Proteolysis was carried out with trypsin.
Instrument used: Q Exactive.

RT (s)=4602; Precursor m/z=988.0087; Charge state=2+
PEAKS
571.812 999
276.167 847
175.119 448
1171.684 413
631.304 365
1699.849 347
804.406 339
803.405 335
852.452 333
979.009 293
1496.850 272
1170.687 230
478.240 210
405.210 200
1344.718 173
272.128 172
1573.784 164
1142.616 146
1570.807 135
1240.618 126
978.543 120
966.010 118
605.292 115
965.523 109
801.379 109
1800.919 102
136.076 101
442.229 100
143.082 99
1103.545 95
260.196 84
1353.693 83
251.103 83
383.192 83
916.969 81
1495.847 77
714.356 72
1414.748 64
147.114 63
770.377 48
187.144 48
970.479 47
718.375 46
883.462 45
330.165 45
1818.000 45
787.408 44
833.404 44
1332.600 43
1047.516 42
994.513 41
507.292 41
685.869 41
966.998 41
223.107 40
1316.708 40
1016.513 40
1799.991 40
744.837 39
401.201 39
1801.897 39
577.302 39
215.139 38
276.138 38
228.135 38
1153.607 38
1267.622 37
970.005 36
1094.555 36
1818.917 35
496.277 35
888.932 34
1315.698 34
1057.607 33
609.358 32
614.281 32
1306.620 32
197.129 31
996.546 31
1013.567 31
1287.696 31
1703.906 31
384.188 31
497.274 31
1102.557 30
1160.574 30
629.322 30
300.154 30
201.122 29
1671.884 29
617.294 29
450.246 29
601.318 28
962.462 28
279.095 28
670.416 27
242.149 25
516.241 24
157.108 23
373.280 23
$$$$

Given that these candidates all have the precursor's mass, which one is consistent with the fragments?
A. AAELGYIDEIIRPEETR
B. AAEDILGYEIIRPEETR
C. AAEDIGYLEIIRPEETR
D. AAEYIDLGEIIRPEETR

Chosen: A (AAELGYIDEIIRPEETR).

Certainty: 0.99
What each peak is:
ion	m/z
y9^2	571.812
y2	276.167
y1	175.119
y5	631.304
b15	1699.849
y14^2	852.452
prec-H2O^2	979.009
y3	405.210
b12	1344.718
b3	272.128
y13-NH3	1573.784
y9	1142.616
b14	1570.807
y10-NH3	1240.618
b6	605.292
b16	1800.919
Y immonium	136.076
b5	442.229
b2	143.082
y11-NH3	1353.693
y15^2	916.969
y6-NH3	770.377
b7	718.375
y7-NH3	883.462
y6	787.408
b8	833.404
y8^2	507.292
y11^2	685.869
a6	577.302
y5-NH3	614.281
y8-NH3	996.546
y8	1013.567
y14	1703.906
y10^2	629.322
internal-ELG	300.154
y4-H2O	516.241
y1-H2O	157.108